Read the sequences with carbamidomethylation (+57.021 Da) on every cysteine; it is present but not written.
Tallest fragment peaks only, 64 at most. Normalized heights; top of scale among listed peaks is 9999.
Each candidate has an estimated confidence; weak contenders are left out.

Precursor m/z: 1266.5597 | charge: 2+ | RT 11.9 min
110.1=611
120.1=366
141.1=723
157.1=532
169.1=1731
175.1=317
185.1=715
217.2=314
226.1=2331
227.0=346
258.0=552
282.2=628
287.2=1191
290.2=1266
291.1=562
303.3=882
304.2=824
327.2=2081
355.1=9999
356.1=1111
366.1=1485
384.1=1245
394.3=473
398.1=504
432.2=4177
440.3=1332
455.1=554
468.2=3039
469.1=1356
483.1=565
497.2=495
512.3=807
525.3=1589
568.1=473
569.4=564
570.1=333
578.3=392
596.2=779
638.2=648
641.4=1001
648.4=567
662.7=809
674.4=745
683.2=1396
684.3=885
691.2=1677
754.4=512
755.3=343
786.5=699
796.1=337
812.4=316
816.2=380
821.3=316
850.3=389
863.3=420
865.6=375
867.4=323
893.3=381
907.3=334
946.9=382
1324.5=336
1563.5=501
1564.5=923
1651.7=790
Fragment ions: b2 (287.2), y2 (303.3), b3-18 (366.1), b3 (384.1), y3 (432.2), b4 (455.1), b5 (512.3), b6 (641.4), y6-17 (674.4), y6 (691.2), b7 (754.4), y8 (907.3), y11 (1324.5), y14 (1563.5)
Best candidate: (ac)-MLPAGEIGASPAAPCCSESGDERK, probability 0.99
Mods: acetylation on the N-terminus; Formula: C102H166N30O39S3; Calculated monoisotopic mass: 2531.1091 Da; Precursor error: -1.7 ppm; Explained intensity: 25%; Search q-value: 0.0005

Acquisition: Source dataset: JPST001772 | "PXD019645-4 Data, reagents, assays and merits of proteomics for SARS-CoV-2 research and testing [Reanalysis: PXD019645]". Enzyme used for proteolysis: trypsin. Instrument = Orbitrap Fusion Lumos. Expect fragment mass errors of up to 0.5 m/z.